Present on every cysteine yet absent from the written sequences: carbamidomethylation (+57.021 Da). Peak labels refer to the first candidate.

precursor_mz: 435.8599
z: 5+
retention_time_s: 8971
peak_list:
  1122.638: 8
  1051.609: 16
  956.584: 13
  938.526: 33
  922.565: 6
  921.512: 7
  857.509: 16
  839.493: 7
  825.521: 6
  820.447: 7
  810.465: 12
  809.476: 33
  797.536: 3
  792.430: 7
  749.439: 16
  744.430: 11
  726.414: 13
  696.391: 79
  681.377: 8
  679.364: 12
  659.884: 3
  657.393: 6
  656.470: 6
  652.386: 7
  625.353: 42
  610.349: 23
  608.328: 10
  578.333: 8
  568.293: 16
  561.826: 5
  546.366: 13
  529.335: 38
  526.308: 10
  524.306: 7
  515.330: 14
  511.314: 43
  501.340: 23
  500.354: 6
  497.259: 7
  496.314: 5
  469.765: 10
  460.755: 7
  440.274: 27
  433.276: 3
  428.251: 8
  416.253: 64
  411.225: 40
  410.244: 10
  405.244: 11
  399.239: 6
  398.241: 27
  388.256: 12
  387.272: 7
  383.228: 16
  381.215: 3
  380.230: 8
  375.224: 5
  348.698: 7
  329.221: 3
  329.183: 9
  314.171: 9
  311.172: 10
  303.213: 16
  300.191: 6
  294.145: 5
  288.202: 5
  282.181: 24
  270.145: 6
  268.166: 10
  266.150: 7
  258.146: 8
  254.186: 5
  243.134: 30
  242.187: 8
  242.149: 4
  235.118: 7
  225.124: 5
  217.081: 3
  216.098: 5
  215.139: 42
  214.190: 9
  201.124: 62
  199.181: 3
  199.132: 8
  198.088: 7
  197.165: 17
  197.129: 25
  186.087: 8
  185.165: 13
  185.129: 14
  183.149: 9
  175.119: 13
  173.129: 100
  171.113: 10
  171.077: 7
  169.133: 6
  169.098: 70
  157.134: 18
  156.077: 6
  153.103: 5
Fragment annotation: {"y2 +RK": 303.213, "y3 +H": 440.274, "y4 +A": 511.314, "y5 +N": 625.353, "y6 +A": 696.391, "y6++": 348.698, "y7 +I": 809.476, "y7++": 405.244, "y8 +E": 938.526, "y8++": 469.765, "y9 +L": 1051.609, "y9++": 526.308, "y10 +A": 1122.638, "y10++": 561.826, "y11++ +P": 610.349, "y12++ +V": 659.884, "b2 +KI": 242.187, "b3 +S": 329.221, "b4 +S": 416.253, "b5 +I": 529.335, "b6 +Q": 657.393, "b7 +S": 744.430, "b8 +I": 857.509, "b9 +V": 956.584, "y5-NH3": 608.328, "y6-NH3": 679.364, "y8-H2O++": 460.755, "b4-H2O": 398.241, "b7-H2O": 726.414, "b8-H2O": 839.493, "a2": 214.190, "a4": 388.256, "a5": 501.340, "internal AL-CO": 157.134, "internal PA": 169.098, "internal VP-CO": 169.133, "internal IS-CO": 173.129, "internal AL": 185.129, "internal AN": 186.087, "internal VP": 197.129, "internal QS-H2O": 198.088, "internal IS": 201.124, "internal LE-CO": 215.139, "internal QS": 216.098, "internal LE-H2O": 225.124, "internal IQ": 242.149, "internal LE": 243.134, "internal VPA": 268.166, "internal PAL": 282.181, "internal SIV": 300.191, "internal SIQ-H2O": 311.172, "internal ALE": 314.171, "internal SIQ": 329.183, "internal PALE": 411.225, "internal QSIV": 428.251, "internal PALEI": 524.306}
Best candidate: KISSIQSIVPALEIANAHRK
Confidence: 99%
PTMs: none
Formula: C96H167N29O28
Matched intensity: 77%
Bond coverage: 17 of 19
Protein match: 60 kDa heat shock protein, mitochondrial (HSPD1, P10809)
Location: 250-269
Order not shown by the fragments: K1-I2, R19-K20

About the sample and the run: Organism(s): Homo sapiens. Sample details: material: cell line; strain: CAOV3. Proteolysis: trypsin. Spectra were acquired by HCD fragmentation.